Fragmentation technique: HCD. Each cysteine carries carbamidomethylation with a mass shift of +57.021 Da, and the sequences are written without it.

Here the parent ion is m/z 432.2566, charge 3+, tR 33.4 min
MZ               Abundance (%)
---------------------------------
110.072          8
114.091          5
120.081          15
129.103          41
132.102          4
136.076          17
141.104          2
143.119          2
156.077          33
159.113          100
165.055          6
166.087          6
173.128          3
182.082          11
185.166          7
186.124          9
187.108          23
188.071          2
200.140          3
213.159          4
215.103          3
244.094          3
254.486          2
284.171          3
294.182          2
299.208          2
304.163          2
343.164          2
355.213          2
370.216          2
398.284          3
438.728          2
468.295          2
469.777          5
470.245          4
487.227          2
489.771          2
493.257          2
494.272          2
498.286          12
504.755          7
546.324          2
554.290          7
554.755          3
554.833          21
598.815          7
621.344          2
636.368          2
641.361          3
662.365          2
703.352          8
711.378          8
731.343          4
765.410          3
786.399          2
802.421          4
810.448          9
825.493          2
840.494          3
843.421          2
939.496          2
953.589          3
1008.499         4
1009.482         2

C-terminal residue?
H, that is, histidine.

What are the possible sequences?
SVLGKVNEIAKH (0.99)

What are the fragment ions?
[(110.07, "imm. H"), (156.08, "y1"), (159.11, "a2"), (185.17, "internal-VL-CO"), (186.12, "internal-GK"), (187.11, "b2"), (200.14, "internal-AK"), (213.16, "internal-VL"), (244.09, "internal-NE"), (284.17, "y2"), (299.21, "internal-LGK"), (343.16, "internal-VNE"), (355.21, "y3"), (468.30, "y4"), (469.78, "y8^2+"), (489.77, "y9-NH3^2+"), (498.29, "y9^2+"), (546.32, "y10-NH3^2+"), (554.83, "y10^2+"), (711.38, "y6"), (810.45, "y7")]

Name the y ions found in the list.
y1, y2, y3, y4, y6, y7, y8, y9 and y10.

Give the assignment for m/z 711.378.
Ion y6 is the peak at m/z 711.378: the last 6 residues (NEIAKH), charge 1+.